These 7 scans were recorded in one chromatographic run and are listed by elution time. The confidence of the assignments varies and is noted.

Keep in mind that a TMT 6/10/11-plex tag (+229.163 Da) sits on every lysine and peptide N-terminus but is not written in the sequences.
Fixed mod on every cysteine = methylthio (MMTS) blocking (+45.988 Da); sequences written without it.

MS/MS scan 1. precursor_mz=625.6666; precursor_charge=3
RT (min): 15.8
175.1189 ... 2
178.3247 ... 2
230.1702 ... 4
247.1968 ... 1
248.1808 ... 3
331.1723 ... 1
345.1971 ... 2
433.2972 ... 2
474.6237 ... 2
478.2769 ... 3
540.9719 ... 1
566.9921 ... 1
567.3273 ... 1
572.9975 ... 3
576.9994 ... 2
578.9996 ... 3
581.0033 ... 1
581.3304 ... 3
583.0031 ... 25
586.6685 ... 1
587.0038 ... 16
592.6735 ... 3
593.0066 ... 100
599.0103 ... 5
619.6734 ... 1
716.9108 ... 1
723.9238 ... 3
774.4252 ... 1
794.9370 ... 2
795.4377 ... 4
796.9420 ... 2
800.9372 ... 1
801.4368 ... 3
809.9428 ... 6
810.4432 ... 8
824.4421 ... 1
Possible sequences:
#1 DKEEKESS[Phospho]R - 0.45
#2 DKEEKES[Phospho]SR - 0.40
The fragments leave the site open.
Interpreted peaks, assuming the first: parent-H3PO4 3+ = 593.0066; whole tag = 230.1702; b6 2+ = 723.9238; b1 = 345.1971; y1 = 175.1189; y8-H3PO4 2+ = 716.9108; parent-H2O 3+ = 619.6734; y3-H3PO4 = 331.1723

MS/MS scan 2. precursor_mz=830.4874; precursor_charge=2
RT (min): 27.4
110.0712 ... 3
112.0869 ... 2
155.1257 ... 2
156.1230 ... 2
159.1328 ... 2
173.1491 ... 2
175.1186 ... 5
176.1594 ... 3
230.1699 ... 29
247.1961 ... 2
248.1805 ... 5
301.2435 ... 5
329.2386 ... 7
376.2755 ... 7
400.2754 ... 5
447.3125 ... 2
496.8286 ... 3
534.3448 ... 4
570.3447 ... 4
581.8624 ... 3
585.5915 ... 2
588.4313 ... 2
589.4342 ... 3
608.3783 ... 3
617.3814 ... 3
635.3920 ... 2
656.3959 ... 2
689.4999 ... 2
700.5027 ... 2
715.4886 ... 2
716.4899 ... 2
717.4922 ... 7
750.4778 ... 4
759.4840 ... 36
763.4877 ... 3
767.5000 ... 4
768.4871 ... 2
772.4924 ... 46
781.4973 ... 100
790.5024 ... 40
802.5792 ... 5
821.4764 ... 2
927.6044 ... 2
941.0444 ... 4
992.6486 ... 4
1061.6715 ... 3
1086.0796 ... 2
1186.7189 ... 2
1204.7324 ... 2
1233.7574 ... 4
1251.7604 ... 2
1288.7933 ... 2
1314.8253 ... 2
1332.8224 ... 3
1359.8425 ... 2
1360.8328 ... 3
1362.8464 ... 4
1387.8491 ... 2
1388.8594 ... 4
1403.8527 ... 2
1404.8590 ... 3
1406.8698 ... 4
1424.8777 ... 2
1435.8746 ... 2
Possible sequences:
#1 VATS[Phospho]KTSAK - 0.80
#2 VAT[Phospho]SKTSAK - 0.20
The fragments leave the site open.
Interpreted peaks, assuming the first: parent-H3PO4 2+ = 781.4973; whole tag = 230.1699; b1 = 329.2386; y1 = 376.2755; b2 = 400.2754; a1 = 301.2435; y8-H3PO4 = 1233.7574; y5 = 992.6486; b4-H3PO4 = 570.3447; y3 = 534.3448; y5 2+ = 496.8286; y7-H3PO4 2+ = 581.8624; y6-H3PO4 = 1061.6715; y4-H2O = 617.3814; y4 = 635.3920; parent-H2O 2+ = 821.4764; y2 = 447.3125; b8-H3PO4 = 1186.7189; b5-H3PO4 = 927.6044

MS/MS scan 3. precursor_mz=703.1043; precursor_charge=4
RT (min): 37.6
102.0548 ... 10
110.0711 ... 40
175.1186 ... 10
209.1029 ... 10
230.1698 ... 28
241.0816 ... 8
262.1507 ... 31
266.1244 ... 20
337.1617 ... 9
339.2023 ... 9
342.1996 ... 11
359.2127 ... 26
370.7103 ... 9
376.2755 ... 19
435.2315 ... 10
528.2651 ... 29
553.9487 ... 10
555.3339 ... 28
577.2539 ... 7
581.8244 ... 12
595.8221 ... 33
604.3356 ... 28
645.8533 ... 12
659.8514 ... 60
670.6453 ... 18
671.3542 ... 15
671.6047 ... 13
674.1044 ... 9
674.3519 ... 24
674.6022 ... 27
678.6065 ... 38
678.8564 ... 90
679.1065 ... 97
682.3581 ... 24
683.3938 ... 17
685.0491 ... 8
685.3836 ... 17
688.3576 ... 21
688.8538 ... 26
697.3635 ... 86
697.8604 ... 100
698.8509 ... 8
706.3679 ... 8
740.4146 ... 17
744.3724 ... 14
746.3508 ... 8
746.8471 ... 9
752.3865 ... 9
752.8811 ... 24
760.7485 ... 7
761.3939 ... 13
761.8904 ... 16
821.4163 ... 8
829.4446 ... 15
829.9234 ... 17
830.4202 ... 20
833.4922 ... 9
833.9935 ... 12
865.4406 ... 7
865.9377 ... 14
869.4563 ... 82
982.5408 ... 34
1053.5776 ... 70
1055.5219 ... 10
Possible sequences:
#1 EPVQGEIAHQPLQPTGPS[Phospho]SRESR - 0.40
#2 EPVQGEIAHQPLQPTGPSS[Phospho]RESR - 0.35
#3 EPVQGEIAHQPLQPT[Phospho]GPSSRESR - 0.20
The fragments leave the site open.
Interpreted peaks, assuming the first: y13-H3PO4 2+ 13C = 697.8604; parent-H3PO4 4+ 13C2 = 679.1065; parent-H3PO4 4+ 13C = 678.8564; y13-H3PO4 2+ = 697.3635; b6 = 869.4563; b8 = 1053.5776; b10 2+ = 659.8514; Imm-H = 110.0711; parent-H3PO4 4+ = 678.6065; b7 = 982.5408; b9 2+ = 595.8221; y2 = 262.1507; y10-H3PO4 2+ = 528.2651; whole tag = 230.1698; b3 = 555.3339; b1 = 359.2127; y15-H3PO4 2+ 13C = 830.4202; HQ internal = 266.1244; y15-H3PO4 2+ = 829.9234; b5 = 740.4146; b4 = 683.3938; y14-H3PO4 2+ 13C = 761.8904; y16-H3PO4 2+ 13C = 865.9377; y14-H3PO4 2+ = 761.3939; Imm-E = 102.0548; y10-H3PO4 = 1055.5219; AH internal = 209.1029; y1 = 175.1186; y13 2+ 13C = 746.8471; QPL internal = 339.2023; AHQ internal = 337.1617; parent-NH3 4+ = 698.8509; y13 2+ = 746.3508; y16-H3PO4 2+ = 865.4406; y10 2+ = 577.2539

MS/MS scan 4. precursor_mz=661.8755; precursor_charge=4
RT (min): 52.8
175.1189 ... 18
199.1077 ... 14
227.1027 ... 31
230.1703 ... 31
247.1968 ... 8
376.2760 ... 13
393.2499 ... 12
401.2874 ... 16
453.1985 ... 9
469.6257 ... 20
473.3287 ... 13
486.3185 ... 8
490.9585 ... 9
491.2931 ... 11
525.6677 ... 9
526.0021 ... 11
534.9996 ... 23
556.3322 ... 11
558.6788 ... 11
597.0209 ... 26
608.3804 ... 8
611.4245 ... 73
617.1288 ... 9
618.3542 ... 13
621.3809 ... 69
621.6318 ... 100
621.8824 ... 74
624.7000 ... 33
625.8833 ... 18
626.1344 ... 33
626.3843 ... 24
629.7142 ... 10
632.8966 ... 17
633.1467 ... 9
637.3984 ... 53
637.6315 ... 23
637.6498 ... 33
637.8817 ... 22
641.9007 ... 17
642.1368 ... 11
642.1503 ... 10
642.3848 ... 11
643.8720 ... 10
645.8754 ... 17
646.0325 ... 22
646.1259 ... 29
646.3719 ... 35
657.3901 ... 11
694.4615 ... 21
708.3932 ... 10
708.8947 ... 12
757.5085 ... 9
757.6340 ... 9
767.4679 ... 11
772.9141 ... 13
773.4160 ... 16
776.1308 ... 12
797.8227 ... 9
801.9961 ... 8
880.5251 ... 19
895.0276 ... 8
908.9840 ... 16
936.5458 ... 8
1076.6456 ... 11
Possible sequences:
#1 M[Oxidation]KDKYTPVADT[Phospho]PILIR - 0.90
Interpreted peaks: y5 = 611.4245; parent-CH4SO 4+ 13C2 = 646.3719; whole tag = 230.1703; parent-CH4SO 4+ 13C = 646.1259; y6-H3PO4 = 694.4615; y8-H3PO4 = 880.5251; y1 = 175.1189; parent-CH4SO 4+ = 645.8754; y3 = 401.2874; b10 3+ = 618.3542; y10-H3PO4 = 1076.6456; b6 3+ 13C = 491.2931; b8 3+ = 556.3322; b6 3+ = 490.9585

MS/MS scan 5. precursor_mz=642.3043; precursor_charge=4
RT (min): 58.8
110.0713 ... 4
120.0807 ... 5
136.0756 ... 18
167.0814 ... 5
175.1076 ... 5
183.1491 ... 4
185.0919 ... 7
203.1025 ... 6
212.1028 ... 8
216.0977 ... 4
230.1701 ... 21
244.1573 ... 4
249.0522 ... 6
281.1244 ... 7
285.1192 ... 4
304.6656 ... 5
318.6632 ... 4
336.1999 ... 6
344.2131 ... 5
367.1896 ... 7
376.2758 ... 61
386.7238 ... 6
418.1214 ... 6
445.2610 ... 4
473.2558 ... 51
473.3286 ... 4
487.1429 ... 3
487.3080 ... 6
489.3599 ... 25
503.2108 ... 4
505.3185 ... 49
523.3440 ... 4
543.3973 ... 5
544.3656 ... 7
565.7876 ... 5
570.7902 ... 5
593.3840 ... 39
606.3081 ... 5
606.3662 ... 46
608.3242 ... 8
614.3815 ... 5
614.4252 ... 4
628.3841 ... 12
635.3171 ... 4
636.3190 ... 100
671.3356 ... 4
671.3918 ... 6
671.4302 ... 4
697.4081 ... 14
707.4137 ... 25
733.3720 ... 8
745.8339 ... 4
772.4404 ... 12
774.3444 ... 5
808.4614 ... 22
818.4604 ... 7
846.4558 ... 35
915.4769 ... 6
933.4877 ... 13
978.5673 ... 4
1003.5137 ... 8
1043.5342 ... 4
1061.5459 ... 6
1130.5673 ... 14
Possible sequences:
#1 NEYPLSQS[Phospho]PNCGITTTEK - 0.99
Interpreted peaks: b3 = 636.3190; y1 = 376.2758; b2 = 473.2558; y2 = 505.3185; y3 = 606.3662; b5 = 846.4558; y4 = 707.4137; y5 = 808.4614; whole tag = 230.1701; Imm-Y = 136.0756; b8-H3PO4 = 1130.5673; b6 = 933.4877; PN internal = 212.1028; a3 = 608.3242; b4 = 733.3720; a5 = 818.4604; TT-H2O internal = 185.0919; PNCG internal = 418.1214; b6-H2O = 915.4769; y2-H2O = 487.3080; b7 = 1061.5459; TT internal = 203.1025; b1 = 344.2131; TT-CO internal = 175.1076; a2 = 445.2610; y2-H2O 2+ = 244.1573; SQ internal = 216.0977; b7-H2O = 1043.5342; y7 = 978.5673

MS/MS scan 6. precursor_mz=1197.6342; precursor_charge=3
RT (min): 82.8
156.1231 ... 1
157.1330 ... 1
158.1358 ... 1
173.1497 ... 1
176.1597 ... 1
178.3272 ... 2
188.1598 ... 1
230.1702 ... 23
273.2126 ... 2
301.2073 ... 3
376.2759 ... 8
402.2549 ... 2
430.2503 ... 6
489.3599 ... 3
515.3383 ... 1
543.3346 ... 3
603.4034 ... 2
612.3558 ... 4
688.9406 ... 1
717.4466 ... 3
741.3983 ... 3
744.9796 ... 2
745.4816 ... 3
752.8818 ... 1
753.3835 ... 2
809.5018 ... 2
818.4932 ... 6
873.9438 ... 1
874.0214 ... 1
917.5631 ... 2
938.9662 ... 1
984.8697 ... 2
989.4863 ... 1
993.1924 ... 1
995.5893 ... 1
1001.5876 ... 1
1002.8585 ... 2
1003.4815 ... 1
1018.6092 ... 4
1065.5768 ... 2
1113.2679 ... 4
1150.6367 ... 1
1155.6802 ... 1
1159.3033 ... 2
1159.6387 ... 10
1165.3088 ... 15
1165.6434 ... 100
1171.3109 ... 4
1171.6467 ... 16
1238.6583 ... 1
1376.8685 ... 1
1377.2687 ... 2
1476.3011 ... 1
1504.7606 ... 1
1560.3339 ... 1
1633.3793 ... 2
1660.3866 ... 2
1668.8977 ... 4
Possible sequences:
#1 AELS[Phospho]EGKCAELEEELKTVTNNLK - 0.99
Interpreted peaks: whole tag = 230.1702; y1 = 376.2759; b2 = 430.2503; y5 = 818.4932; b4-H3PO4 = 612.3558; y7 = 1018.6092; y2 = 489.3599; b1 = 301.2073; y4 = 717.4466; b3 = 543.3346; b5-H3PO4 = 741.3983; y9 2+ 13C = 745.4816; y6 = 917.5631; a1 = 273.2126; b10-H3PO4 2+ 13C = 753.3835; a2 = 402.2549; y9 2+ = 744.9796; y3 = 603.4034; y10 2+ = 809.5018; a3 = 515.3383; b10-H3PO4 2+ = 752.8818; y11 2+ = 874.0214; b7-H3PO4 = 1155.6802; y7-NH3 = 1001.5876; b10-H3PO4 = 1504.7606; b12-H3PO4 2+ = 873.9438

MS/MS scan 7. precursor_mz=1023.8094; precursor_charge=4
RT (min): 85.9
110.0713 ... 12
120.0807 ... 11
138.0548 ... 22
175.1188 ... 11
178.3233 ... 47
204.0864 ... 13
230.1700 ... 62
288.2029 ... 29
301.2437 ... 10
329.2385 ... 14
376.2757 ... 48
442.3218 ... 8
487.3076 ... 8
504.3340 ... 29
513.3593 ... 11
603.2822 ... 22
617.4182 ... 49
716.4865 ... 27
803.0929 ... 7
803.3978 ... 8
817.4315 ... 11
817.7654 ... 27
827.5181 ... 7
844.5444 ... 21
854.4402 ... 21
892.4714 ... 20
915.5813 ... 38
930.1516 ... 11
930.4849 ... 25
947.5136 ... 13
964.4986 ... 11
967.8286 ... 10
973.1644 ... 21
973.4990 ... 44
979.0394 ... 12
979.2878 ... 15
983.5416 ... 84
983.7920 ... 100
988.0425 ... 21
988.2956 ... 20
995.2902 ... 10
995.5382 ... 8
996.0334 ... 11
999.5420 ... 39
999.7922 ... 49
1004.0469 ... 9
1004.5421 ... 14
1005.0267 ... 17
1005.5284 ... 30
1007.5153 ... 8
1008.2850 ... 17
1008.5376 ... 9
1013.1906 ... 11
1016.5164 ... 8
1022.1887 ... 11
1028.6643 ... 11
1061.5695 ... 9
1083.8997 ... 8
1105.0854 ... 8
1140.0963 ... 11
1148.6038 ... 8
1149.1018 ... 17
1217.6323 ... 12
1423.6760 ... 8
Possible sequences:
#1 EEDLSSFSIADLKDLSSHQLNEFLAQVLQK - 0.99
Interpreted peaks: whole tag = 230.1700; y3 = 617.4182; y1 = 376.2757; b22 3+ 13C = 973.4990; y6 = 915.5813; b14 2+ 13C = 1005.5284; y2 = 504.3340; y4 = 716.4865; b21 3+ 13C = 930.4849; b3 = 603.2822; y5 = 844.5444; b22 3+ = 973.1644; b19 3+ = 854.4402; b17 2+ 13C = 1149.1018; b14 2+ = 1005.0267; b13 2+ = 947.5136; Imm-H = 110.0713; y7 = 1028.6643; b23 3+ = 1022.1887; b21 3+ = 930.1516; b17-NH3 2+ = 1140.0963; Imm-F = 120.0807; b15 2+ = 1061.5695; b17 2+ = 1148.6038; b16 2+ = 1105.0854; b11 = 1423.6760; y2-NH3 = 487.3076; b5 = 803.3978; y5-NH3 = 827.5181

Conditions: The analysed material came from Mus musculus. The sample: strain: C57BL/6J; material: quadriceps muscle; extract: TiO2 phosphopeptide enrichment (acetyl-lysine flow-through); sex: male; mixed groups: young, aged, aged + Corylin, pooled reference. Peptides were generated by digestion with trypsin. Analysis was carried out on Orbitrap Fusion Lumos.